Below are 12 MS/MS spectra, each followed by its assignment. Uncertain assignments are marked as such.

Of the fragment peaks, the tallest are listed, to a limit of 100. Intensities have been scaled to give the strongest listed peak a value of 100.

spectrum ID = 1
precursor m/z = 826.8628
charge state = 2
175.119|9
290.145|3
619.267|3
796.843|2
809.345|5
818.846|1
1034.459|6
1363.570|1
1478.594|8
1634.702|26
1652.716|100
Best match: IQALQQQADEAEDR + a calcium ion in place of two protons (+37.947 Da) (site open), about even
Observed mass: 1651.711 Da
Identified fragments:
y_1	175.119
y_2	290.145
y_5	619.267
b_9	1034.459
b_12	1363.570
b_13	1478.594
prec	1652.716

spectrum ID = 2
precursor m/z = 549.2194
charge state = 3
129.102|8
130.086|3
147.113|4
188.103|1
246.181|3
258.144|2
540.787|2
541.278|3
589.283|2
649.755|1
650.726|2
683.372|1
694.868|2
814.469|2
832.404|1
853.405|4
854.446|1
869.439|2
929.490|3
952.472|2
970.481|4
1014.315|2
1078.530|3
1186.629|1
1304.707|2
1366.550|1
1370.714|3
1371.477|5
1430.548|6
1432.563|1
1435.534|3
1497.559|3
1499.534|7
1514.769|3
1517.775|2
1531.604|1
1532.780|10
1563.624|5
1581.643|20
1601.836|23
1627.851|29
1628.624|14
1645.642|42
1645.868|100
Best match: NTDQASM[Oxidation]PDNTAAQK and a calcium ion in place of two protons (+37.947 Da), position not fixed by the fragments, about even
Observed mass: 1644.636 Da
Identified fragments:
y_1-H2O	129.102
y_1-NH3	130.086
y_1	147.113
a_2	188.103
y_2-NH3	258.144
b_9	1014.315
y_13-CH4SO	1366.550
b_13	1371.477
y_13	1430.548
b_14-CH4SO	1435.534
b_14	1499.534
y_14	1531.604
prec	1645.642

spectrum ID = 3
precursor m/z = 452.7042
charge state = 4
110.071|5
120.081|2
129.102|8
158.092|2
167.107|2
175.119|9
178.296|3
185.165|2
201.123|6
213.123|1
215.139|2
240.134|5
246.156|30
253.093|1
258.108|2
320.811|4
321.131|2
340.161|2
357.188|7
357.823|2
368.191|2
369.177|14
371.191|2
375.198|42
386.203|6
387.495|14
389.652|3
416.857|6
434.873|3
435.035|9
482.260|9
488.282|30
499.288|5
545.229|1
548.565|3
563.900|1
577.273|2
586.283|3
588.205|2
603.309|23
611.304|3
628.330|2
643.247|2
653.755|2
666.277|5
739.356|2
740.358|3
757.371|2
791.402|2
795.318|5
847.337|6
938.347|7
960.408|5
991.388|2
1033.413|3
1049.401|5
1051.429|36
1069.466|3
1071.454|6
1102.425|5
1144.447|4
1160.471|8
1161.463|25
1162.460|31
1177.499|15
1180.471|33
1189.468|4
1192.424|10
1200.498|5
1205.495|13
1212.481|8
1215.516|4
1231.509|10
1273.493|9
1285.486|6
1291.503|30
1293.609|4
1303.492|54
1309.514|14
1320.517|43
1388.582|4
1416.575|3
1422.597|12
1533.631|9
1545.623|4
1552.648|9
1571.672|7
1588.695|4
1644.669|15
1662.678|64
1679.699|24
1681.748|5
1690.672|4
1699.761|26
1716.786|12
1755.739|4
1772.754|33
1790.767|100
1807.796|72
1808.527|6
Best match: KQELEEIC[Carbamidomethyl]HDLEAR with a calcium ion in place of two protons (+37.947 Da) (unlocalised), highly likely
Observed mass: 1806.788 Da
Identified fragments:
immonium H	110.071
b_2-H2O(2+)	120.081
y_1-NH3	158.092
y_1	175.119
b_2-NH3	240.134
y_2	246.156
internal QE	258.108
y_5(2+)	321.131
y_3-H2O	357.188
b_3-H2O	368.191
b_3-NH3	369.177
internal QEL	371.191
y_3	375.198
b_3	386.203
b_4-NH3	482.260
y_4	488.282
b_4	499.288
b_13(3+)	545.229
b_5-NH3	611.304
b_5	628.330
b_6-H2O	739.356
b_6	757.371
y_7	938.347
y_8-H2O	1033.413
y_8	1051.429
y_9-H2O	1162.460
y_9	1180.471
y_10-H2O	1291.503
b_10-NH3	1303.492
y_10	1309.514
b_10	1320.517
b_11-NH3	1416.575
y_11	1422.597
y_12-H2O	1533.631
b_12-NH3	1545.623
y_13-NH3	1662.678
y_13	1679.699
prec	1807.796

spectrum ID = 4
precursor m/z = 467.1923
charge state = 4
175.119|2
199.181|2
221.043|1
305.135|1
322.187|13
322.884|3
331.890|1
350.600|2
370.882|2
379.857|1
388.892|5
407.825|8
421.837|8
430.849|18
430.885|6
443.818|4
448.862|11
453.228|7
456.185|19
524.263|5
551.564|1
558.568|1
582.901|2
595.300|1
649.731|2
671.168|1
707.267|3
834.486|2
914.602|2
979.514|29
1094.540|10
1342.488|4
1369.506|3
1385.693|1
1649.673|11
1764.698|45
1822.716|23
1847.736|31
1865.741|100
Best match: TDC[Carbamidomethyl]DIEDDRLAAMFR with a calcium ion in place of two protons (+37.947 Da); the site is not settled, highly likely
Observed mass: 1864.740 Da
Identified fragments:
y_1	175.119
y_2	322.187
y_3	453.228
y_4	524.263
y_5	595.300
b_12(2+)	707.267
y_8	979.514
y_9	1094.540
b_11	1342.488
y_13	1649.673
y_14	1764.698
prec	1865.741

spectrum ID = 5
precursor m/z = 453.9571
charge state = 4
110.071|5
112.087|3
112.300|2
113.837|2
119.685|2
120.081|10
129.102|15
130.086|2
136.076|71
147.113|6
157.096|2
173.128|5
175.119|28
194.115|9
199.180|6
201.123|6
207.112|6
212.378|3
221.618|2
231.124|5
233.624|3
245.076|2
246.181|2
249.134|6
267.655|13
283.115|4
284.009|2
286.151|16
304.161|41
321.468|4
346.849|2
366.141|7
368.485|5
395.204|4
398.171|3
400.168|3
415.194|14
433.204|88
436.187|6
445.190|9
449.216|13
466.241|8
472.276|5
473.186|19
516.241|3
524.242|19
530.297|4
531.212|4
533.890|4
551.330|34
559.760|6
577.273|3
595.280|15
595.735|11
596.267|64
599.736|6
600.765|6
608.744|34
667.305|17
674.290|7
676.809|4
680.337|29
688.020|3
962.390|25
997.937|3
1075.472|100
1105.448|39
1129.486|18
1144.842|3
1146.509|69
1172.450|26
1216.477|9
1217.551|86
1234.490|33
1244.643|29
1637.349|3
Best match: KHEAIETDIAAYEER and a calcium ion in place of two protons (+37.947 Da), position not fixed by the fragments, highly likely
Observed mass: 1811.799 Da
Identified fragments:
immonium H	110.071
immonium R-NH3	112.087
immonium Y	136.076
y_1	175.119
b_4(2+)	233.624
b_2-NH3	249.134
y_2-H2O	286.151
y_2	304.161
b_8(3+)	321.468
b_3	395.204
y_3-H2O	415.194
y_3	433.204
b_4-NH3	449.216
b_4	466.241
b_8-NH3(2+)	473.186
y_4	596.267
b_11-NH3(2+)	600.765
y_10-H2O(2+)	608.744
y_5	667.305
y_11(2+)	674.290
b_8	962.390
b_9	1075.472
y_9	1105.448
b_10-NH3	1129.486
b_10	1146.509
y_10-H2O	1216.477
b_11	1217.551
y_10	1234.490

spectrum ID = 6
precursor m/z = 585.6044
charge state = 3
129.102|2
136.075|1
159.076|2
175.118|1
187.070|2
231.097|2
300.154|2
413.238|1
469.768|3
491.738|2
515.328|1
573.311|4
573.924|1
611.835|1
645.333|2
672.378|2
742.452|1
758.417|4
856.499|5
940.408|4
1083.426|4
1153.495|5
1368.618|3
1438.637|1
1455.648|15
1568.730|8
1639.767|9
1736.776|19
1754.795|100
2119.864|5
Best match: DALSSVQESQVAQQAR + a calcium ion in place of two protons (+37.947 Da) (site open), about even
Observed mass: 1753.791 Da
Identified fragments:
a_2	159.076
y_1	175.118
b_2	187.070
b_3	300.154
y_5	573.311
y_6	672.378
b_10	1083.426
y_12	1368.618
y_13	1455.648
y_14	1568.730
y_15	1639.767
prec	1754.795

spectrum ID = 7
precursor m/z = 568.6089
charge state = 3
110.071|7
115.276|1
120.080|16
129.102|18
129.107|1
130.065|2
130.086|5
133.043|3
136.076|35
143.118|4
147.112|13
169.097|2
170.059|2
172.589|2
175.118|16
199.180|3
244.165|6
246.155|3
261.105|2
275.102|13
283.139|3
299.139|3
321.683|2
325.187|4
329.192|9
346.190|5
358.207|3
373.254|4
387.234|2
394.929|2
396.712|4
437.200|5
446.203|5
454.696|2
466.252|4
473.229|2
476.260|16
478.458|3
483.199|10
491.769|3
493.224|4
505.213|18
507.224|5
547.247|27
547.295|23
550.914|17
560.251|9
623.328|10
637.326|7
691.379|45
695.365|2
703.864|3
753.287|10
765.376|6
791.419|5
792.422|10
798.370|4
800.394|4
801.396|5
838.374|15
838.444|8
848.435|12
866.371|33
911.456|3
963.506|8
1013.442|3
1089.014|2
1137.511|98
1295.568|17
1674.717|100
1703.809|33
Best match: C[Carbamidomethyl]HGH[Carbamidomethyl]FGLFPANYVK, about even; C[Carbamidomethyl]H[Carbamidomethyl]GHFGLFPANYVK, less likely
The site of the modification is ambiguous.
Observed mass: 1702.805 Da
Identified fragments (first sequence):
immonium H	110.071
immonium F	120.080
y_1-H2O	129.102
y_1-NH3	130.086
a_1	133.043
immonium Y	136.076
y_1	147.112
b_4(2+)	275.102
internal PAN	283.139
y_6(2+)	346.190
internal PANY	446.203
b_8(2+)	507.224
y_6	691.379
y_12(2+)	703.864
b_6	753.287
a_7	838.374
y_7	838.444
b_7	866.371
b_8	1013.442
b_11	1295.568
prec	1703.809

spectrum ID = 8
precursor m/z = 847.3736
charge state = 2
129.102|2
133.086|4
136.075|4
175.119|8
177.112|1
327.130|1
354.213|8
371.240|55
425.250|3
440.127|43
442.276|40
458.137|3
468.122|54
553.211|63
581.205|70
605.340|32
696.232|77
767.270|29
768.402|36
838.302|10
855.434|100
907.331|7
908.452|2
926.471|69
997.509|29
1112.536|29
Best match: unidentified
Observed mass: 1692.733 Da

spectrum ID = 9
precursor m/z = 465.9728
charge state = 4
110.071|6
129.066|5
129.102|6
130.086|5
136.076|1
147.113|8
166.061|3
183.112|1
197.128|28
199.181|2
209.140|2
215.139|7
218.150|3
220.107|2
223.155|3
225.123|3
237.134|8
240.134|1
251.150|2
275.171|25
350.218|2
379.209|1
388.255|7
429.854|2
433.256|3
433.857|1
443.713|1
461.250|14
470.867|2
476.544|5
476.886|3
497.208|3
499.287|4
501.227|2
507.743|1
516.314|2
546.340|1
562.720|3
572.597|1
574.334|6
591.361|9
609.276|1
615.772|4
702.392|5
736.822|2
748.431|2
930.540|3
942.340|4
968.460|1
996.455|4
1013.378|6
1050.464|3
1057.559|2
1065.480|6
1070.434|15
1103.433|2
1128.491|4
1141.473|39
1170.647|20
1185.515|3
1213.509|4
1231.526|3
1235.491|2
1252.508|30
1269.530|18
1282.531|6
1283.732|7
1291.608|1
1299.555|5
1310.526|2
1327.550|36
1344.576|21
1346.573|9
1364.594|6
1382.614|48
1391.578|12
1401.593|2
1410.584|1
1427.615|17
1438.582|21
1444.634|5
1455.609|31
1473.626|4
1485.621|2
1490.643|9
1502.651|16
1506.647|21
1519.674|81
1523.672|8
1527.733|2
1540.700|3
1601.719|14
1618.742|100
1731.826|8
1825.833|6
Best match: no peptide assigned
Observed mass: 1859.862 Da

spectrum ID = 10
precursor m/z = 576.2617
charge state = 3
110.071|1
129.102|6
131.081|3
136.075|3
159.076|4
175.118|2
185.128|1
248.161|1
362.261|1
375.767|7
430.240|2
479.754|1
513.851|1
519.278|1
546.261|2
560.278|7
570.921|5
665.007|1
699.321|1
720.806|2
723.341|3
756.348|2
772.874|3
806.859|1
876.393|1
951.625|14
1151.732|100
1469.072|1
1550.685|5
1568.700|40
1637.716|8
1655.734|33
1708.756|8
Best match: ASGNYATVISHNPETK with a calcium ion in place of two protons (+37.947 Da) (unlocalised), about even
Observed mass: 1725.763 Da
Identified fragments:
immonium H	110.071
y_1-H2O	129.102
a_2	131.081
immonium Y	136.075
b_2	159.076
y_2	248.161
y_12(2+)	699.321
y_13(2+)	756.348
y_14-H2O	1550.685
y_14	1568.700
y_15-H2O	1637.716
y_15	1655.734

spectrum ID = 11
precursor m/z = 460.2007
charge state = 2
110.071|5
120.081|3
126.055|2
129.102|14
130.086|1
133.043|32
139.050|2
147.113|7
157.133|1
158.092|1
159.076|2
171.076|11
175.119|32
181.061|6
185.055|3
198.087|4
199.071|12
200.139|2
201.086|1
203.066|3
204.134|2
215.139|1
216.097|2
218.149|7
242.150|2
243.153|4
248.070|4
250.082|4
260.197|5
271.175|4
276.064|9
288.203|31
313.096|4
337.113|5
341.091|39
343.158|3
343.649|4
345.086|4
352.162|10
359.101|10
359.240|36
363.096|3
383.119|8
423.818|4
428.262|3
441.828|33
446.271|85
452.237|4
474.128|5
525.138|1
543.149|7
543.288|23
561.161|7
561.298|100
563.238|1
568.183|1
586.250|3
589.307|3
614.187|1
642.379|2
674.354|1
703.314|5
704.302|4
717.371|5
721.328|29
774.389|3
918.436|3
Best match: ES[Dehydrated]C[Carbamidomethyl]DSALR, about even; E[Dehydrated]SC[Carbamidomethyl]DSALR, less likely
The site of the modification is ambiguous.
Observed mass: 918.387 Da
Identified fragments (first sequence):
immonium C(cam)	133.043
y_1-NH3	158.092
internal SA	159.076
a_2	171.076
y_1	175.119
b_2-H2O	181.061
internal DS-H2O	185.055
b_2	199.071
internal DS	203.066
internal C[Carbamidomethyl]D-CO	248.070
y_2-NH3	271.175
internal C[Carbamidomethyl]D	276.064
y_2	288.203
b_3-H2O	341.091
internal S[Dehydrated]C[Carbamidomethyl]D	345.086
y_6-H2O(2+)	352.162
b_3	359.101
y_3	359.240
internal C[Carbamidomethyl]DS	363.096
y_4-H2O	428.262
y_4	446.271
b_4	474.128
b_5-H2O	543.149
y_5-H2O	543.288
b_5	561.161
y_5	561.298
b_6-H2O	614.187
y_6-H2O	703.314
y_6-NH3	704.302
y_6	721.328

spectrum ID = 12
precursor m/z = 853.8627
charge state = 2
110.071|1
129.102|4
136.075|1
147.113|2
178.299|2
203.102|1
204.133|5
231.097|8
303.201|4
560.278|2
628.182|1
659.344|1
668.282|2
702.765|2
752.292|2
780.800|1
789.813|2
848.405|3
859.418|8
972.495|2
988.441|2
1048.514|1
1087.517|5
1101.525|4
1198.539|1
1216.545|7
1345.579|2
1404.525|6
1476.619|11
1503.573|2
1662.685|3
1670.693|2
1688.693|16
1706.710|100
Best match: TEMEDLMSSKDDVGK plus a sodium ion in place of a proton (+21.982 Da), site not determined, highly likely
Observed mass: 1705.711 Da
Identified fragments:
y_1-H2O	129.102
y_1	147.113
a_2	203.102
y_2	204.133
b_2	231.097
y_3	303.201
b_12(2+)	702.765
b_13(2+)	752.292
b_14(2+)	780.800
y_9	988.441
y_10	1101.525
y_11-H2O	1198.539
y_11	1216.545
y_12	1345.579
b_12	1404.525
y_13	1476.619
b_13	1503.573
prec	1706.710

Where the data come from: The sample comes from Homo sapiens. Affinity purification-mass spectrometry of Twin-Strep-tagged PD-1 expressed in Jurkat T cells to define the PD-1 interactome after contact with Raji B cells, with or without PD-L1 and the superantigen SEE. Cells were lysed before or 2 and 5 min after contact, with untagged PD-1 Jurkat cells as specificity controls, in three biological replicates. The runs here are peak lists from data-dependent runs used for spectral library building. Peptides were generated by digestion with trypsin. Instrument: Orbitrap Fusion Lumos. Multiply charged fragments may be listed at their singly charged m/z, since the data were charge-deconvoluted.